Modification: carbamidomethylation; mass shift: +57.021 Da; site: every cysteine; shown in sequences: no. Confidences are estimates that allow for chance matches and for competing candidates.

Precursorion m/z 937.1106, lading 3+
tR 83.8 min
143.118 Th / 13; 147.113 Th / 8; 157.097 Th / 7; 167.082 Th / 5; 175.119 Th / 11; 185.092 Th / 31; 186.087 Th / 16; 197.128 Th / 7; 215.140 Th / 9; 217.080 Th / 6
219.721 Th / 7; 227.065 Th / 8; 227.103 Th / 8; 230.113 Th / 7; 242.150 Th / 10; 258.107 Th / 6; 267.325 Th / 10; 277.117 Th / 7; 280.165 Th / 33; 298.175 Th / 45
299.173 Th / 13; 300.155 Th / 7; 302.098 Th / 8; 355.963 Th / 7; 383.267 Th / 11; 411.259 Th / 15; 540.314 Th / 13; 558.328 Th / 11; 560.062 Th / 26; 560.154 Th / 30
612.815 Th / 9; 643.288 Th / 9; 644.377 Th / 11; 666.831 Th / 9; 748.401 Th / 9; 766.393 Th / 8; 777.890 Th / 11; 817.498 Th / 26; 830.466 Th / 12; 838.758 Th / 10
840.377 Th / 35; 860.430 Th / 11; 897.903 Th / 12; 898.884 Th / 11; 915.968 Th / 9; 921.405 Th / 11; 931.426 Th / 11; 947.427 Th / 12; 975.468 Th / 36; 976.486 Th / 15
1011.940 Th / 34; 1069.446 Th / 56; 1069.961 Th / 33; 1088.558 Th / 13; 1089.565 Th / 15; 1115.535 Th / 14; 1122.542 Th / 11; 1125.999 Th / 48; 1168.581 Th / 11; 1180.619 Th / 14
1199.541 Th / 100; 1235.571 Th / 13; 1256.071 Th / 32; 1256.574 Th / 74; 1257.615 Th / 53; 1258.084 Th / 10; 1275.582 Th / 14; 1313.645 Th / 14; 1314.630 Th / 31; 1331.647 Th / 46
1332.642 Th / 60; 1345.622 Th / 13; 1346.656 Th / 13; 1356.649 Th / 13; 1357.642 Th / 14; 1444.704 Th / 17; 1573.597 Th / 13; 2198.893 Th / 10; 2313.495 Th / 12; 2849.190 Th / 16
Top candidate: PSIIFIDEVDSLCGSRNENESEAAR selected as M+1
Confidence in the match: 0.90
Alternatives: none in contention
PTMs: only the fixed ones; Elemental formula: C116H186N34O45S; Share of listed intensity explained: 39%; Bond coverage: 10 of 24; Protein match: Vacuolar protein sorting-associated protein 4A (VPS4A, Q9UN37); Position in protein: 221-245; Order not fixed by the main ion series: P1-S2, S11-A24
Peak assignments:
mz,ion
157.097,a2
167.082,b2-H2O
175.119,y1
185.092,b2
280.165,b3-H2O
298.175,b3
383.267,a4
411.259,b4
540.314,b5-H2O
558.328,b5
840.377,y15^2
897.903,y16^2
947.427,y17^2
1011.940,y18^2
1069.446,y19^2
1125.999,y20^2
1199.541,y21^2
1256.071,y22^2
1256.574,y22^2+i

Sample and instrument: Sample: Homo sapiens. Experimental condition: strain: NB4; material: cells; medium: RPMI-1640; method: label-free nanoLC-MS/MS, Q Exactive, Top10 HCD. Proteolysis: trypsin. Note that fragmentation was by HCD.